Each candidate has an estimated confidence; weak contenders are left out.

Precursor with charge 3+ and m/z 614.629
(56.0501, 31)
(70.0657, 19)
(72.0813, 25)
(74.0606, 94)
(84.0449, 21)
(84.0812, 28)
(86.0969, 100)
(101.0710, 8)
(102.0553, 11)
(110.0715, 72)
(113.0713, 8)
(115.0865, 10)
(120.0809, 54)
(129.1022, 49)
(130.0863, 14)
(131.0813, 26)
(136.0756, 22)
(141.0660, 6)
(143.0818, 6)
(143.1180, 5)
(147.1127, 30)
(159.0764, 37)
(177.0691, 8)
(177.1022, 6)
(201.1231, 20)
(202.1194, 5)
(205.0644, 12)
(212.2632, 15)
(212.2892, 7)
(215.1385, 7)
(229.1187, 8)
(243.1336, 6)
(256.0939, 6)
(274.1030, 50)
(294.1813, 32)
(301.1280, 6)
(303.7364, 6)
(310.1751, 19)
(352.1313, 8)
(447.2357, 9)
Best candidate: TGDLGYM(ox)DKDGLLHYK [0.90]
Modified residues: oxidation on M7
Calculated mass: 1840.8666 Da
Intensity explained: 66%
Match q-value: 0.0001
From protein: D-alanine--D-alanyl carrier protein ligase (dltA, A0ABN9YRP7)
Protein positions: 382-397
Organism: Fructobacillus tropaeoli
Observed mass: 1840.865 Da
Residues whose order the peaks leave open: T1-G2, L4-L13
Annotation:
(56.0501, 31) = unknown
(70.0657, 19) = unknown
(72.0813, 25) = unknown
(74.0606, 94) = y1++
(84.0449, 21) = unknown
(84.0812, 28) = imm K-NH3
(86.0969, 100) = imm L/I
(101.0710, 8) = unknown
(102.0553, 11) = unknown
(110.0715, 72) = imm H
(113.0713, 8) = unknown
(115.0865, 10) = unknown
(120.0809, 54) = unknown
(129.1022, 49) = y1-H2O
(130.0863, 14) = y1-NH3
(131.0813, 26) = a2
(136.0756, 22) = imm Y
(141.0660, 6) = b2-H2O
(143.0818, 6) = unknown
(143.1180, 5) = unknown
(147.1127, 30) = y1
(159.0764, 37) = b2
(177.0691, 8) = unknown
(177.1022, 6) = unknown
(201.1231, 20) = internal DL-CO
(202.1194, 5) = unknown
(205.0644, 12) = unknown
(212.2632, 15) = unknown
(212.2892, 7) = unknown
(215.1385, 7) = unknown
(229.1187, 8) = internal DL
(243.1336, 6) = unknown
(256.0939, 6) = b3-H2O
(274.1030, 50) = b3
(294.1813, 32) = unknown
(301.1280, 6) = internal HY
(303.7364, 6) = unknown
(310.1751, 19) = y2
(352.1313, 8) = unknown
(447.2357, 9) = y3

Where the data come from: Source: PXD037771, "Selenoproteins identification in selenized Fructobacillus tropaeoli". Origin (species): Fructobacillus tropaeoli. Sample details: strain: CRL 2034; material: cell-free extract; medium: MRSf; time: 24 h growth; extract: size-exclusion chromatography selenium peak fraction, trypsin digest. Digestion was done with trypsin. The instrument was Q Exactive HF, and the fragmentation method was HCD.